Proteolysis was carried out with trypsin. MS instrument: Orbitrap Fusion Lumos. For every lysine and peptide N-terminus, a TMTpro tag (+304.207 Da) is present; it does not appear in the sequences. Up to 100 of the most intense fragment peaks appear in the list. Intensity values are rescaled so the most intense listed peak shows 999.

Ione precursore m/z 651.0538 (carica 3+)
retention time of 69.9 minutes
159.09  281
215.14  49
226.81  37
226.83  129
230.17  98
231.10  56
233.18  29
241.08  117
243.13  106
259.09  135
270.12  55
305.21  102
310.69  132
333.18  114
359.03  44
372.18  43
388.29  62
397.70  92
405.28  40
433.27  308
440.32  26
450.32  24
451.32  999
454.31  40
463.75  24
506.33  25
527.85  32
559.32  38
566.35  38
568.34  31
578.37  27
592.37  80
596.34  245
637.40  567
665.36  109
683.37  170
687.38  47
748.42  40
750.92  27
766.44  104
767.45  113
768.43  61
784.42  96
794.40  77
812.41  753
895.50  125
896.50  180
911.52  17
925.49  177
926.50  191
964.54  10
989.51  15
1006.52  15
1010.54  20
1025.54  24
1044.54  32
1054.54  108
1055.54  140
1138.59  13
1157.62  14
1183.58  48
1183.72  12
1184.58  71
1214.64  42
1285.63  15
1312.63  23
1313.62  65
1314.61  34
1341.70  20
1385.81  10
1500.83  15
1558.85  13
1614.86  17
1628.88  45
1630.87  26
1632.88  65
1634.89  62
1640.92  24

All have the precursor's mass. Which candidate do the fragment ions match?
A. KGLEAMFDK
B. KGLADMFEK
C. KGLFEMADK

Answer C: KGLFEMADK. b and y ions with a match: 9 for A, 7 for B and 13 for C.

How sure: 99%
Fragment matches:
  305.21 intact tag
  451.32 y1
  454.31 b3++
  527.85 b4++
  566.35 y2
  592.37 b5++
  750.92 b8++
  768.43 y4
  1044.54 y6
  1157.62 y7
  1183.72 b5
  1214.64 y8
  1385.81 b7
  1500.83 b8
Another precursor seems to contribute: QYSELEEEWK, charge 3, m/z 650.34; its peaks: b2 596.34, y2 637.40, b3 683.37, y3 766.44, b4 812.41, b5 925.49, b6 1054.54, b7 1183.58